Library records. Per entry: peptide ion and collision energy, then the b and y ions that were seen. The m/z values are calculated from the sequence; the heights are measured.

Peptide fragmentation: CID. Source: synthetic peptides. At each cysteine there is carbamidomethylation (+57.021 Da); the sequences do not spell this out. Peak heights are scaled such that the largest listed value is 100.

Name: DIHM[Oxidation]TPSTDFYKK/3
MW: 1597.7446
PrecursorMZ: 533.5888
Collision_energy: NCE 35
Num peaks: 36
229.118 4 b2
257.110 1 b4++
275.208 2 y2
293.173 11 y4++
307.634 1 b5++
350.687 4 y5++
356.160 4 b6++
366.177 8 b3
399.676 6 b7++
401.211 13 y6++
438.271 7 y3
444.727 1 y7++
450.200 2 b8++
493.253 20 y8++
507.713 8 b9++
543.777 3 y9++
581.248 1 b10++
585.340 18 y4
614.260 17 b5
617.295 28 y10++
662.779 1 b11++
685.824 100 y11++
700.366 18 y5
711.313 1 b6
726.827 2 b12++
742.366 1 y12++
798.345 4 b7
801.414 13 y6
888.446 5 y7
899.393 1 b8
985.499 4 y8
1014.420 5 b9
1086.547 1 y9
1161.488 1 b10
1233.582 1 y10
1324.551 2 b11

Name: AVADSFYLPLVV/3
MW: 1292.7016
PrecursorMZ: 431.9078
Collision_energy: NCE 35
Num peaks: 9
171.113 26 b2
217.155 41 y2
242.150 16 b3
357.177 32 b4
427.292 100 y4
444.209 33 b5
540.376 90 y5
703.439 3 y6
867.425 6 b8

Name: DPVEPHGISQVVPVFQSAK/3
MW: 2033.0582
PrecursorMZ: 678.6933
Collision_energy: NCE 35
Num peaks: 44
213.087 1 b2
217.124 1 y4++
218.150 1 y2
290.658 1 y5++
305.182 1 y3
312.155 2 b3
338.158 1 b6++
340.192 1 y6++
366.669 1 b7++
388.719 14 y7++
423.211 1 b8++
433.241 1 y4
438.253 5 y8++
441.198 4 b4
466.727 1 b9++
487.787 1 y9++
530.757 5 b10++
538.251 1 b5
580.291 67 b11++
580.309 67 y5
595.332 1 y11++
629.825 96 b12++
727.886 1 b14++
732.331 1 b7
748.915 1 y14++
776.430 100 y7
797.441 6 y15++
801.420 1 b15++
845.415 2 b8
861.962 4 y16++
865.449 1 b16++
875.499 11 y8
908.965 1 b17++
911.497 3 y17++
932.447 1 b9
944.484 1 b18++
960.023 1 y18++
974.567 2 y9
1060.506 2 b10
1102.625 1 y10
1159.574 7 b11
1189.658 1 y11
1258.643 7 b12
1359.763 1 y13

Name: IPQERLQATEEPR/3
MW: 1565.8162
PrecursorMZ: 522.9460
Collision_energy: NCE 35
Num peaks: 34
175.119 4 y1
201.111 2 y3++
211.144 5 b2
265.632 1 y4++
272.172 51 y2
312.677 3 b5++
316.156 2 y5++
339.203 1 b3
351.674 1 y6++
369.219 1 b6++
401.214 7 y3
415.704 1 y7++
433.248 8 b7++
468.245 1 b4
468.767 6 b8++
472.246 2 y8++
519.291 1 b9++
530.257 2 y4
550.296 5 y9++
583.812 12 b10++
614.818 14 y10++
624.346 3 b5
631.305 9 y5
648.333 42 b11++
678.847 83 y11++
702.342 7 y6
727.373 100 y12++
737.430 1 b6
830.400 2 y7
865.489 3 b7
936.526 3 b8
943.484 1 y8
1037.574 1 b9
1166.616 1 b10

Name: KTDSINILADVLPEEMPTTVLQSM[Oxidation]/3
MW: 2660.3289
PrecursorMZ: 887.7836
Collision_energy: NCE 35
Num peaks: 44
253.085 6 y2
330.172 1 b6++
345.177 2 b3
381.144 10 y3
386.714 1 b7++
432.209 1 b4
443.256 5 b8++
494.228 34 y4
536.288 16 b10++
545.293 8 b5
585.822 62 b11++
593.296 8 y5
642.364 52 b12++
659.336 9 b6
694.344 9 y6
755.412 14 b14++
772.420 47 b7
795.392 6 y7
819.933 17 b15++
892.444 14 y8
933.979 3 b17++
956.541 29 b9
984.503 7 b18++
1023.485 23 y9
1035.027 4 b19++
1071.568 30 b10
1084.561 40 b20++
1141.103 29 b21++
1152.527 8 y10
1170.636 47 b11
1205.133 61 b22++
1248.649 27 b23++
1281.570 2 y11
1283.721 55 b12
1378.623 100 y12
1380.773 29 b13
1491.707 27 y13
1509.816 1 b14
1590.775 1 y14
1638.859 2 b15
1705.802 1 y15
1769.899 1 b16
1776.839 1 y16
1866.952 1 b17

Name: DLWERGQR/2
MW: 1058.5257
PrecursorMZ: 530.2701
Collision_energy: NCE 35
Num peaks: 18
175.119 3 y1
229.118 1 b2
258.654 11 y4++
303.178 1 y2
323.175 1 y5++
350.674 1 b5++
360.199 5 y3
415.198 1 b3
416.215 5 y6++
443.214 1 b7++
472.757 100 y7++
516.300 3 y4
544.240 1 b4
645.343 1 y5
700.341 2 b5
757.363 1 b6
831.422 1 y6
885.421 7 b7

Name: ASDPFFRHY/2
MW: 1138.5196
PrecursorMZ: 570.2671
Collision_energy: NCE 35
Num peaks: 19
182.081 6 y1
274.103 1 b3
319.140 3 y2
371.156 2 b4
385.193 2 y5++
411.201 2 b7++
433.719 100 y6++
475.241 5 y3
479.730 31 b8++
491.233 18 y7++
518.225 1 b5
534.749 7 y8++
622.310 6 y4
665.293 1 b6
769.378 5 y5
821.394 5 b7
866.431 13 y6
958.453 11 b8
981.458 2 y7

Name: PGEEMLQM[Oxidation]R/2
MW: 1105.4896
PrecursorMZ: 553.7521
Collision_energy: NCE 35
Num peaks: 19
155.081 1 b2
175.119 9 y1
282.152 1 y4++
284.124 42 b3
322.154 21 y2
347.672 4 y5++
412.194 5 y6++
413.167 69 b4
450.213 68 y3
476.715 3 y7++
505.226 5 y8++
563.297 53 y4
657.291 26 b6
694.337 100 y5
785.350 14 b7
823.380 65 y6
932.385 11 b8
952.423 38 y7
1009.444 58 y8

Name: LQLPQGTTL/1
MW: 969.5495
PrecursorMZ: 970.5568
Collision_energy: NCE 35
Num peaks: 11
355.234 1 b3
391.219 1 y4
452.287 1 b4
519.277 1 y5
580.345 7 b5
616.330 100 y6
637.367 4 b6
729.414 42 y7
738.414 17 b7
839.462 18 b8
857.473 2 y8

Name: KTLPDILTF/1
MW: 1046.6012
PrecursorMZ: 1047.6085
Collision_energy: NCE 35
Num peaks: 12
343.234 2 b3
380.218 1 y3
440.287 2 b4
493.302 4 y4
555.314 43 b5
608.329 1 y5
668.398 51 b6
705.382 87 y6
781.482 100 b7
818.466 31 y7
882.529 96 b8
919.513 8 y8

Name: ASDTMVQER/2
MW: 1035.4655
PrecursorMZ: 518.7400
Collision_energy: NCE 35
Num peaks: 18
159.076 4 b2
175.119 3 y1
274.103 6 b3
304.162 11 y2
331.668 3 y5++
375.151 22 b4
382.192 2 y6++
432.220 50 y3
439.705 16 y7++
483.221 12 y8++
506.192 32 b5
531.289 65 y4
605.260 29 b6
662.329 100 y5
733.319 10 b7
763.377 51 y6
862.361 2 b8
878.404 18 y7

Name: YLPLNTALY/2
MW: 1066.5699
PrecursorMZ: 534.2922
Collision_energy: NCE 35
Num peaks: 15
182.081 73 y1
277.155 3 b2
295.165 19 y2
366.202 7 y3
374.207 2 b3
467.250 13 y4
487.292 7 b4
581.293 6 y5
601.334 15 b5
694.377 1 y6
702.382 10 b6
773.419 18 b7
791.430 7 y7
886.503 100 b8
904.514 1 y8

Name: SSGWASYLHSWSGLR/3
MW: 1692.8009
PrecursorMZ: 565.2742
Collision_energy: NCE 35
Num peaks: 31
175.071 3 b2
175.119 3 y1
232.093 1 b3
288.203 1 y2
345.224 1 y3
418.172 12 b4
421.717 5 y7++
432.257 4 y4
478.259 5 y8++
489.209 6 b5
495.227 1 b9++
538.743 1 b10++
559.791 24 y9++
576.241 1 b6
603.307 34 y10++
618.336 1 y5
631.783 2 b11++
638.825 100 y11++
675.299 1 b12++
705.368 3 y6
731.865 22 y12++
739.305 1 b7
760.352 88 b14++
760.376 88 y13++
803.892 4 y14++
842.427 1 y7
852.389 1 b8
955.511 1 y8
989.448 1 b9
1118.574 1 y9
1205.606 1 y10

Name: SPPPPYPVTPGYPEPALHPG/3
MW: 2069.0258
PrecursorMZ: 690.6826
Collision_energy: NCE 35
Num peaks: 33
212.121 3 y4++
282.145 7 b3
296.166 6 y6++
310.151 6 y3
379.198 2 b4
409.214 45 y8++
423.235 5 y4
476.250 5 b5
490.745 10 y9++
494.272 6 y5
519.256 21 y10++
567.783 92 y11++
591.325 28 y6
618.306 42 y12++
639.314 75 b6
667.841 29 y13++
716.367 28 y14++
720.367 5 y7
736.366 18 b7
817.420 100 y8
835.435 31 b8
846.425 2 y16++
894.951 11 y17++
936.483 74 b9
949.478 44 b18++
980.484 7 y9
1033.535 3 b10
1037.505 4 y10
1090.557 10 b11
1134.558 17 y11
1235.605 4 y12
1253.620 15 b12
1479.715 1 b14